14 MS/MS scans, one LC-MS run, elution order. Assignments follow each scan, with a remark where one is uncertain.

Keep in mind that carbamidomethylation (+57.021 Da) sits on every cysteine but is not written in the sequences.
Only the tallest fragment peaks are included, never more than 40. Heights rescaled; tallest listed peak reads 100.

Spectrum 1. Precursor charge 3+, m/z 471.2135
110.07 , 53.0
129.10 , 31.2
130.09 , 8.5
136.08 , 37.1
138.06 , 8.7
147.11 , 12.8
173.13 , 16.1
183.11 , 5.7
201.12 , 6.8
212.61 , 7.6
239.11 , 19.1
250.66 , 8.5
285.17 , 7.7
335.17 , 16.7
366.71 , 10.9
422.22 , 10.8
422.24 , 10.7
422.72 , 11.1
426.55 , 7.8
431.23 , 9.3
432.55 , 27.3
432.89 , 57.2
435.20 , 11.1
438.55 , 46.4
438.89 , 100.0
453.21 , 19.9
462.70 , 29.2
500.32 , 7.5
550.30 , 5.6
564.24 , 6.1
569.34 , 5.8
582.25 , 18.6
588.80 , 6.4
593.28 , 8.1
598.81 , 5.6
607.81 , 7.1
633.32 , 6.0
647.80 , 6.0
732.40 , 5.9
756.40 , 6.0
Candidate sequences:
1. HTVDEYS[+79.9663]PQKK, probability 0.99
Measured neutral mass: 1410.619 Da
Labelled peaks: 110.07: immonium H, 438.55: prec-H3PO4 3+, 136.08: immonium Y, 129.10: y1-H2O, 453.21: b4, 239.11: b2, 582.25: b5, 173.13: internal TV-CO, 147.11: y1, 435.20: b4-H2O, 366.71: y6-H3PO4 2+, 431.23: y7-H3PO4 2+, 250.66: y4 2+, 130.09: y1-NH3, 285.17: y5-H3PO4 2+, 500.32: y4, 201.12: internal TV, 588.80: y10-H3PO4 2+, 564.24: b5-H2O, 732.40: y6-H3PO4, 569.34: y5-H3PO4, 183.11: internal TV-H2O

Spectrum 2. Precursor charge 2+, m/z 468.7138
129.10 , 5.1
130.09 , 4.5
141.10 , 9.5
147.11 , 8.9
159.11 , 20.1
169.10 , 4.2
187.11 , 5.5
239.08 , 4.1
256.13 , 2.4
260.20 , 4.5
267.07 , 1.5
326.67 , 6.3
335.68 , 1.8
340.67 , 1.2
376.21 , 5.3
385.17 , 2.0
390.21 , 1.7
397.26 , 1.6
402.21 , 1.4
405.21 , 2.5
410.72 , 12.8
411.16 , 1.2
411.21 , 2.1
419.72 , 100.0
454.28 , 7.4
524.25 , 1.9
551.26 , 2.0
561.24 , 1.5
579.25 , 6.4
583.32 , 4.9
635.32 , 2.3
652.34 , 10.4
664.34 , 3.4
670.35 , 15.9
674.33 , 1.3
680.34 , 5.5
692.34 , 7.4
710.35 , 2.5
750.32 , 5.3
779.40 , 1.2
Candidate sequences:
1. SVS[+79.9663]EGHLK, probability 0.85
2. S[+79.9663]VSEGHLK, probability 0.15
Measured neutral mass: 935.413 Da
Labelled peaks under the best match: 419.72: prec-H3PO4 2+, 159.11: a2, 652.34: y6-H3PO4, 147.11: y1, 692.34: b7-H3PO4, 454.28: y4, 579.25: b6-H3PO4, 326.67: y6-H3PO4 2+, 187.11: b2, 750.32: y6, 376.21: y7-H3PO4 2+, 129.10: y1-H2O, 583.32: y5, 260.20: y2, 130.09: y1-NH3, 169.10: b2-H2O, 239.08: internal VS[+79.9663]-CO, 256.13: b3-H3PO4, 385.17: b4-H3PO4, 397.26: y3, 267.07: internal VS[+79.9663]

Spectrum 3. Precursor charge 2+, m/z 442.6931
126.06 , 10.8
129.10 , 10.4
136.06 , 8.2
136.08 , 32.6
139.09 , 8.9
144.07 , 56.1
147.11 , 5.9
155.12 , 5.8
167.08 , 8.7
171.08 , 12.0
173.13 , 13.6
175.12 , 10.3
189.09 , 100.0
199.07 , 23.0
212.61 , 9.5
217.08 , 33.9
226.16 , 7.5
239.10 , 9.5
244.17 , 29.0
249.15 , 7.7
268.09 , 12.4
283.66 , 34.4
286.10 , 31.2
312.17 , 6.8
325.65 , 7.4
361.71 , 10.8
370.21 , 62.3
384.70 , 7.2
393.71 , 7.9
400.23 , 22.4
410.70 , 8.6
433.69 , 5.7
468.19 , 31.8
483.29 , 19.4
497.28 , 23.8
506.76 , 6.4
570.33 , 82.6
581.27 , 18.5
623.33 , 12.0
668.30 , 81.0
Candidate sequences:
1. DTSLGS[+79.9663]PK, probability 0.99
Measured neutral mass: 883.372 Da
Labelled peaks: 189.09: a2, 570.33: y6-H3PO4, 668.30: y6, 370.21: y4-H3PO4, 217.08: b2, 468.19: y4, 286.10: b3-H2O, 244.17: y2, 199.07: b2-H2O, 483.29: y5-H3PO4, 581.27: y5, 129.10: y1-H2O, 393.71: prec-H3PO4 2+, 226.16: y2-H2O, 325.65: y6-H2O 2+, 147.11: y1, 433.69: prec-H2O 2+

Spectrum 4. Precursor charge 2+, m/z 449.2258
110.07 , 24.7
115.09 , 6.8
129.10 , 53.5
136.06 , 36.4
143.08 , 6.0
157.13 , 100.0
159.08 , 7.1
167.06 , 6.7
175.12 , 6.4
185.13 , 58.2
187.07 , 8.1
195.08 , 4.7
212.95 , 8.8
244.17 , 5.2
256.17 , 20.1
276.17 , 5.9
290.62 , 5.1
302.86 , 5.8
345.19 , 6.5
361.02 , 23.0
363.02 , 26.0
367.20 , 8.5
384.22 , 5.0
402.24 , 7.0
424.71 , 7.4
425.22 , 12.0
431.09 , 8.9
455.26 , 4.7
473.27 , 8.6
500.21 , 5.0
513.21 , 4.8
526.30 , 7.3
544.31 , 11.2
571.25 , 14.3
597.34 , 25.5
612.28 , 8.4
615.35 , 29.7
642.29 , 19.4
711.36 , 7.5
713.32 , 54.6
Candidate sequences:
1. ALAAASS[+79.9663]VK, probability 0.55
2. ALAAAS[+79.9663]SVK, probability 0.40
Measured neutral mass: 896.437 Da
Labelled peaks under the best match: 157.13: a2, 185.13: b2, 713.32: y7, 129.10: y1-H2O, 615.35: y7-H3PO4, 256.17: b3, 642.29: y6, 571.25: y5, 544.31: y6-H3PO4, 473.27: y5-H3PO4, 159.08: internal AS, 402.24: y4-H3PO4, 115.09: internal AA-CO, 143.08: internal AA, 500.21: y4

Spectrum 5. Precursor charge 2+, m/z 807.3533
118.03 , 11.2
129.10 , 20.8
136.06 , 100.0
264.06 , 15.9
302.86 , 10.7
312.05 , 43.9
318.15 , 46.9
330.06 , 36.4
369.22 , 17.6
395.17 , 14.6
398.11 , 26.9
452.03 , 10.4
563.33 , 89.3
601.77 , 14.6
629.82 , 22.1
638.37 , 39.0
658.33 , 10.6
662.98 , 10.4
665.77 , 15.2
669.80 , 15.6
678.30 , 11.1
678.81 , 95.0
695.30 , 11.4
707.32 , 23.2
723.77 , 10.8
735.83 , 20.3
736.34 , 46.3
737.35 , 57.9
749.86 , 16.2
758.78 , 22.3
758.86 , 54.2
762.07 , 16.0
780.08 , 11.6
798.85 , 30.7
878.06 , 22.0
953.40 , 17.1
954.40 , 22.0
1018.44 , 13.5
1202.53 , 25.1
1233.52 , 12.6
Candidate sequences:
1. SGGGPGPSGS[+79.9663]ETPPPPR, probability 0.25
2. SGGGPGPSGSET[+79.9663]PPPPR, probability 0.20
3. SGGGPGPS[+79.9663]GSETPPPPR, probability 0.10
Measured neutral mass: 1612.692 Da
Labelled peaks under the best match: 563.33: y5, 798.85: prec-NH3 2+, 369.22: y3, 953.40: b12-H3PO4, 669.80: y13-NH3 2+, 395.17: b6-H2O, 678.30: y13 2+

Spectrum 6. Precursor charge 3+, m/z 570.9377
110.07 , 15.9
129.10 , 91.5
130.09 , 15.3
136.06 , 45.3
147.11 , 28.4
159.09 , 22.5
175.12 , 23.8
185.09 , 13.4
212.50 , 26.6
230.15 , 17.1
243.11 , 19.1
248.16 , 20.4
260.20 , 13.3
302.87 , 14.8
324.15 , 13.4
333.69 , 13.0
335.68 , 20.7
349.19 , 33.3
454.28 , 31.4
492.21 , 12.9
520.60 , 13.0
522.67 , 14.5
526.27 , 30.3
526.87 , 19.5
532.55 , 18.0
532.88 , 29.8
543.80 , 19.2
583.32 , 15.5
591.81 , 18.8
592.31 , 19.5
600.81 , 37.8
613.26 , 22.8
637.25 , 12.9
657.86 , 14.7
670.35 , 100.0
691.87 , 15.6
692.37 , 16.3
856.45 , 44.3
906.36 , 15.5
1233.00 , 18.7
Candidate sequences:
1. ETS[+79.9663]LDTKSVSEGHLK, probability 0.75
2. ETSLDT[+79.9663]KSVSEGHLK, probability 0.15
3. ET[+79.9663]SLDTKSVSEGHLK, probability 0.05
Measured neutral mass: 1709.791 Da
Labelled peaks under the best match: 670.35: y6, 129.10: y1-H2O, 856.45: y8, 600.81: y11 2+, 454.28: y4, 147.11: y1, 335.68: y6 2+, 592.31: y11-H2O 2+ isotope, 591.81: y11-H2O 2+, 692.37: y13-H3PO4 2+ isotope, 110.07: immonium H, 691.87: y13-H3PO4 2+, 583.32: y5, 130.09: y1-NH3, 260.20: y2

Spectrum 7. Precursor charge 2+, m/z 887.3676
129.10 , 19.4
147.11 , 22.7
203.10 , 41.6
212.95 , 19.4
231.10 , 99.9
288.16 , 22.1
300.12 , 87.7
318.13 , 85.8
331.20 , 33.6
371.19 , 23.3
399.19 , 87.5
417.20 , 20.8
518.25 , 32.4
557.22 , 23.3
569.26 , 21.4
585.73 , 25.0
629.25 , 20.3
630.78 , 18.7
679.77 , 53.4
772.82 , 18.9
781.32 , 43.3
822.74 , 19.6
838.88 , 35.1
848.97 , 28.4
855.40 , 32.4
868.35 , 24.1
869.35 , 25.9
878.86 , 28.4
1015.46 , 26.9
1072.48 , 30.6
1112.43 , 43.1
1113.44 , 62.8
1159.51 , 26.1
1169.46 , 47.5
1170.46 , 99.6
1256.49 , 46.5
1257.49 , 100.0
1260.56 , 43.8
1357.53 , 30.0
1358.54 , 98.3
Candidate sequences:
1. TESVTSGPM[+15.9949]SPEGS[+79.9663]PSK, probability 0.98
Measured neutral mass: 1772.721 Da
Labelled peaks: 231.10: b2, 300.12: b3-H2O, 399.19: b4-H2O, 318.13: b3, 1169.46: y11, 1256.49: y12, 781.32: y7, 1112.43: y10, 203.10: a2, 331.20: y3, 518.25: b5, 1357.53: y13, 869.35: y8 isotope, 868.35: y8, 147.11: y1, 288.16: internal SVT, 417.20: b4, 129.10: y1-H2O

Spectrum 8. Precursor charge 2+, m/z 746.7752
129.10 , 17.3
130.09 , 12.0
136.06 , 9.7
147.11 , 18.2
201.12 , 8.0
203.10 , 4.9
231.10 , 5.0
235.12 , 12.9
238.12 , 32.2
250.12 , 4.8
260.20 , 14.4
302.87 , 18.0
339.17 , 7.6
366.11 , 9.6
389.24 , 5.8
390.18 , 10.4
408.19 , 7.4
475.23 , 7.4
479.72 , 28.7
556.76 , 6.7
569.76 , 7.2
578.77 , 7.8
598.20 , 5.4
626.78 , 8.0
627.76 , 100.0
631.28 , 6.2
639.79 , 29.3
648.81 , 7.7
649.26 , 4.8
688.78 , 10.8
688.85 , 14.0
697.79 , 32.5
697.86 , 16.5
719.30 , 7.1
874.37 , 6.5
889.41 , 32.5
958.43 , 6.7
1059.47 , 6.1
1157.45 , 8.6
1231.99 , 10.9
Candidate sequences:
1. S[+79.9663]APTS[+79.9663]PCDQEIK, probability 0.99
Measured neutral mass: 1491.536 Da
Labelled peaks: 627.76: y10 2+, 697.79: prec-H3PO4 2+, 889.41: y7, 238.12: b3-H3PO4, 479.72: y8-H3PO4 2+, 147.11: y1, 129.10: y1-H2O, 260.20: y2, 130.09: y1-NH3, 366.11: internal PTS[+79.9663], 1157.45: y9, 578.77: y10-H3PO4 2+, 339.17: b4-H3PO4, 958.43: y8-H3PO4, 1059.47: y9-H3PO4, 389.24: y3

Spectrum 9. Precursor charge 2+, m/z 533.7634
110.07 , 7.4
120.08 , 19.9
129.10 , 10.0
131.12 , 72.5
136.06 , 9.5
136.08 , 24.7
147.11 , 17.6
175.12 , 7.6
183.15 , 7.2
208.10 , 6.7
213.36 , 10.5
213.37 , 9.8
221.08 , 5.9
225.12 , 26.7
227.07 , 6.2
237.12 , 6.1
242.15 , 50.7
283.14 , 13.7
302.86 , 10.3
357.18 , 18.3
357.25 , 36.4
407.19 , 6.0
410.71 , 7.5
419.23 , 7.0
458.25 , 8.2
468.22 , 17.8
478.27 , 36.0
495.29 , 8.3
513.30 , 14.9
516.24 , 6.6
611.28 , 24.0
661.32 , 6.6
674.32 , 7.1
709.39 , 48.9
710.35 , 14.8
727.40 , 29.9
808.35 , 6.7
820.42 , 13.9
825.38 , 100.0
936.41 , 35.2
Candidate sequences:
1. LQDVSS[+79.9663]PLK, probability 0.75
2. LQDVS[+79.9663]SPLK, probability 0.20
Measured neutral mass: 1065.512 Da
Labelled peaks under the best match: 825.38: y7, 242.15: b2, 357.25: y3, 936.41: y8-NH3, 727.40: y7-H3PO4, 225.12: b2-NH3, 611.28: y5, 357.18: b3, 468.22: y8-H2O 2+, 147.11: y1, 513.30: y5-H3PO4, 710.35: y6, 129.10: y1-H2O, 808.35: y7-NH3

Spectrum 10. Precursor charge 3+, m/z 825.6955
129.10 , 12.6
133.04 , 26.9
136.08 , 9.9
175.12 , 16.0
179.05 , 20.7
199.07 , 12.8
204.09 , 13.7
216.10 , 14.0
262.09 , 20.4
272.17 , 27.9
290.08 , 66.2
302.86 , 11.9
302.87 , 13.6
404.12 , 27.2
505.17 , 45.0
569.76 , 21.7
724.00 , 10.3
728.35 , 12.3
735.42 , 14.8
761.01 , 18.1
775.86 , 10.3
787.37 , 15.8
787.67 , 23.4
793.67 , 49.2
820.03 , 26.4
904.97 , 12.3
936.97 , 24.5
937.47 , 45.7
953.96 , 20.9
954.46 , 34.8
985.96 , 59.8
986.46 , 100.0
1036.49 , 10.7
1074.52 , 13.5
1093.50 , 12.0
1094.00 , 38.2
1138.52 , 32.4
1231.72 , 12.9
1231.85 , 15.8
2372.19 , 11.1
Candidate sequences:
1. CENTPLIGRES[+79.9663]PPPSYTSSM[+15.9949]R, probability 0.90
Measured neutral mass: 2474.065 Da
Labelled peaks: 986.46: y17 2+ isotope, 290.08: b2, 985.96: y17 2+, 937.47: y17-H3PO4 2+ isotope, 505.17: b4, 954.46: y17-CH4SO 2+ isotope, 1138.52: y10, 404.12: b3, 133.04: a1, 936.97: y17-H3PO4 2+, 569.76: y10 2+, 953.96: y17-CH4SO 2+, 262.09: a2, 175.12: y1, 216.10: internal NT, 1074.52: y10-CH4SO, 1093.50: y19 2+, 1036.49: y18 2+, 136.08: immonium Y

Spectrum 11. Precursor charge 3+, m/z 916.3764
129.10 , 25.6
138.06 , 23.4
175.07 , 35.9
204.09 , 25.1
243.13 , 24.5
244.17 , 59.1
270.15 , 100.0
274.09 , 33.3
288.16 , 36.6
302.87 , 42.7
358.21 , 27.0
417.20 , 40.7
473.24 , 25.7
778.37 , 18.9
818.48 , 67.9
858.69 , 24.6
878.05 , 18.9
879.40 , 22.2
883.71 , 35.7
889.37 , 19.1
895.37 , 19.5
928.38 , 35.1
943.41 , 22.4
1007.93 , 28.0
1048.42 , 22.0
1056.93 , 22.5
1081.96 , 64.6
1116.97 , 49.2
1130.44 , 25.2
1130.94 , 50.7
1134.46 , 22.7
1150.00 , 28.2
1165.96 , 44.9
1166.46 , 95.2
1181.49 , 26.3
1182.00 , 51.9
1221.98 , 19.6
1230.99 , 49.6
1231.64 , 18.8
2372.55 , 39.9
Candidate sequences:
1. SSIEAM[+15.9949]EESDRPCEIS[+79.9663]EIDDNPK, probability 0.80
2. SSIEAM[+15.9949]EES[+79.9663]DRPCEISEIDDNPK, probability 0.10
Measured neutral mass: 2746.107 Da
Labelled peaks under the best match: 270.15: b3-H2O, 1166.46: y19 2+ isotope, 244.17: y2, 1182.00: y20-H3PO4 2+ isotope, 1130.94: y18 2+ isotope, 1116.97: y19-H3PO4 2+, 1165.96: y19 2+, 417.20: b4, 288.16: b3, 175.07: b2, 883.71: prec-H3PO4 3+, 1007.93: y17-H3PO4 2+, 358.21: y3, 1181.49: y20-H3PO4 2+, 473.24: y4, 129.10: y1-H2O, 1130.44: y18 2+, 243.13: internal IE, 1056.93: y17 2+, 943.41: y16-H3PO4 2+, 1048.42: y17-NH3 2+, 1221.98: y20-NH3 2+

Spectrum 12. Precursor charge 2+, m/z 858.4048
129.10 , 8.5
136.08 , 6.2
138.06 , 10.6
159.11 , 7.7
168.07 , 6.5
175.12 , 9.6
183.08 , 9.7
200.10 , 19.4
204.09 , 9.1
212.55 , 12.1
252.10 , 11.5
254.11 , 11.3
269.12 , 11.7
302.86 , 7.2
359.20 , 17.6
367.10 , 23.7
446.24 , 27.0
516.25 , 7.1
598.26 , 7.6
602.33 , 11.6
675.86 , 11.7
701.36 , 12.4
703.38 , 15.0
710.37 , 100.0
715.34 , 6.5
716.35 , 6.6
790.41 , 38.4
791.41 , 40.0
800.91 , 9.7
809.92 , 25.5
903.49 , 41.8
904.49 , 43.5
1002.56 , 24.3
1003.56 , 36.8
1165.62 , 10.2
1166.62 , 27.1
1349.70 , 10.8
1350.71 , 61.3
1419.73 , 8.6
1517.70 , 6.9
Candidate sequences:
1. AQS[+79.9663]PSYVISTGVSPSR, probability 0.99
Measured neutral mass: 1714.795 Da
Labelled peaks: 904.49: y9 isotope, 903.49: y9, 790.41: y8, 446.24: y4, 1002.56: y10, 367.10: b3, 200.10: b2, 359.20: y3, 703.38: y7, 269.12: b3-H3PO4, 602.33: y6, 1349.70: y13, 1165.62: y11, 183.08: b2-NH3, 175.12: y1, 715.34: b7-H3PO4, 136.08: immonium Y

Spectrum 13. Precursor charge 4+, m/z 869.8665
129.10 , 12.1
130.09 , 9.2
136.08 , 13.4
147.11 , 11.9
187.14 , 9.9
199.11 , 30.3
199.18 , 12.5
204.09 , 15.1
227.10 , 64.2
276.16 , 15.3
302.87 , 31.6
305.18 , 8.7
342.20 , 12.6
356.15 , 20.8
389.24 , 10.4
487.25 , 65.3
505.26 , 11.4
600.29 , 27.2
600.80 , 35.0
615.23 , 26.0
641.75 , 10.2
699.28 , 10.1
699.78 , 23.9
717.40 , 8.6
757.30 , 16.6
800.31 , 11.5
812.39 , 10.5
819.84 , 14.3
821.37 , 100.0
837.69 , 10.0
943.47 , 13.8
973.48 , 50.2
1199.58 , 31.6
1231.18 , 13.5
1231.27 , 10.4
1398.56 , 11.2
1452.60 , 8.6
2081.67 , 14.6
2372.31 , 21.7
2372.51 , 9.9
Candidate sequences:
1. ASDPDEAGGPEGSEAVQSGT[+79.9663]PEEPEPELEAEASK, probability 0.30
2. ASDPDEAGGPEGS[+79.9663]EAVQSGTPEEPEPELEAEASK, probability 0.15
3. ASDPDEAGGPEGSEAVQS[+79.9663]GTPEEPEPELEAEASK, probability 0.15
Measured neutral mass: 3475.437 Da
Labelled peaks under the best match: 487.25: y9 2+, 973.48: y9, 600.80: y11 2+ isotope, 1199.58: y11, 600.29: y11 2+, 615.23: b6, 356.15: internal PEE, 129.10: y1-H2O, 147.11: y1, 800.31: b9, 505.26: y5, 130.09: y1-NH3, 305.18: y3

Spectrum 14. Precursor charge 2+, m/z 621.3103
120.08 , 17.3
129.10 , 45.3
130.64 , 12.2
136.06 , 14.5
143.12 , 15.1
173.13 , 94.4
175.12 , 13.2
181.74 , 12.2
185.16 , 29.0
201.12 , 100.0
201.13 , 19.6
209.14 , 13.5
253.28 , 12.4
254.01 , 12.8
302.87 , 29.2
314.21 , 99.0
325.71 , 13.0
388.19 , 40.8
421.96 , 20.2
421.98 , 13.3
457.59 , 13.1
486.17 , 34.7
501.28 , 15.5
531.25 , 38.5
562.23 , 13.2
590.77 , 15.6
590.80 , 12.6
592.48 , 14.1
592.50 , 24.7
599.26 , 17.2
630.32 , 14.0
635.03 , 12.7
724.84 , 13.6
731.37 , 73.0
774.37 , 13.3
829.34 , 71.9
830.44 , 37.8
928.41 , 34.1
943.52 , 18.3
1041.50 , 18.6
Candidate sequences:
1. SLLVTELGSS[+79.9663]R, probability 0.60
2. SLLVTELGS[+79.9663]SR, probability 0.35
Measured neutral mass: 1240.606 Da
Labelled peaks under the best match: 201.12: b2, 314.21: b3, 173.13: a2, 731.37: y7-H3PO4, 829.34: y7, 388.19: y4-H3PO4, 830.44: y8-H3PO4, 486.17: y4, 928.41: y8, 1041.50: y9, 943.52: y9-H3PO4, 599.26: y5, 501.28: y5-H3PO4, 630.32: y6-H3PO4, 175.12: y1

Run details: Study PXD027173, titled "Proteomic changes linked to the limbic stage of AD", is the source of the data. The biological material was derived from Homo sapiens. Recorded for this sample: material: brain tissue, entorhinal cortex; clinical group: Alzheimer's disease (Braak stage III-IV); extract: Fe(III)-IMAC phosphopeptide enrichment. The sample was digested using trypsin. Which instrument and fragmentation? Q Exactive HF and HCD.